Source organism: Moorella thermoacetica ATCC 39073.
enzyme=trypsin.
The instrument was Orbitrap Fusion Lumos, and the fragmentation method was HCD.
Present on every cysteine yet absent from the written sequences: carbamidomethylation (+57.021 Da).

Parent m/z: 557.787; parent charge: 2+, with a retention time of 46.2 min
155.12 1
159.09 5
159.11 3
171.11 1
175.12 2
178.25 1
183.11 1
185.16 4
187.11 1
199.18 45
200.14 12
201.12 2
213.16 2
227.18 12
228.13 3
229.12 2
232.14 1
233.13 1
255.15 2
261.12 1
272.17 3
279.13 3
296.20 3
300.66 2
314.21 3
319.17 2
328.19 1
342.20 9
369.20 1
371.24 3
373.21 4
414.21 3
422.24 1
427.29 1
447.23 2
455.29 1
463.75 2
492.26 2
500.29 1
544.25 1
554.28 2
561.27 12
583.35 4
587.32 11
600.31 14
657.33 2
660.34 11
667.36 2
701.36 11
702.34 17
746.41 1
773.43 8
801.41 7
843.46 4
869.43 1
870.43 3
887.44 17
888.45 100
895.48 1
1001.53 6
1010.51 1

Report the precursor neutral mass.
1113.559 Da, where the mass equals 2 times (m/z − 1.00728).

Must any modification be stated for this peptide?
None to report.

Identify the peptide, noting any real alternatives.
1) NLWTPEQAR, probability 0.99

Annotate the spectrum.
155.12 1 ?
159.09 5 imm. W
159.11 3 ?
171.11 1 ?
175.12 2 y1
178.25 1 ?
183.11 1 ?
185.16 4 ?
187.11 1 ?
199.18 45 ?
200.14 12 a2
201.12 2 ?
213.16 2 ?
227.18 12 ?
228.13 3 b2
229.12 2 ?
232.14 1 ?
233.13 1 ?
255.15 2 ?
261.12 1 ?
272.17 3 ?
279.13 3 ?
296.20 3 ?
300.66 2 y5 2+
314.21 3 ?
319.17 2 ?
328.19 1 ?
342.20 9 ?
369.20 1 ?
371.24 3 ?
373.21 4 ?
414.21 3 b3
422.24 1 ?
427.29 1 ?
447.23 2 ?
455.29 1 ?
463.75 2 ?
492.26 2 ?
500.29 1 ?
544.25 1 ?
554.28 2 ?
561.27 12 ?
583.35 4 ?
587.32 11 ?
600.31 14 y5
657.33 2 ?
660.34 11 ?
667.36 2 ?
701.36 11 y6
702.34 17 ?
746.41 1 ?
773.43 8 ?
801.41 7 ?
843.46 4 ?
869.43 1 ?
870.43 3 ?
887.44 17 y7
888.45 100 ?
895.48 1 ?
1001.53 6 ?
1010.51 1 ?
Likely interfering peptide: LIDLVNQSGR/2 at m/z 557.82, with b2 227.18, y2 232.14, y3 319.17, b3 342.20, y4 447.23, b4 455.29, y5 561.27, y6 660.34, y7 773.43, y9 1001.53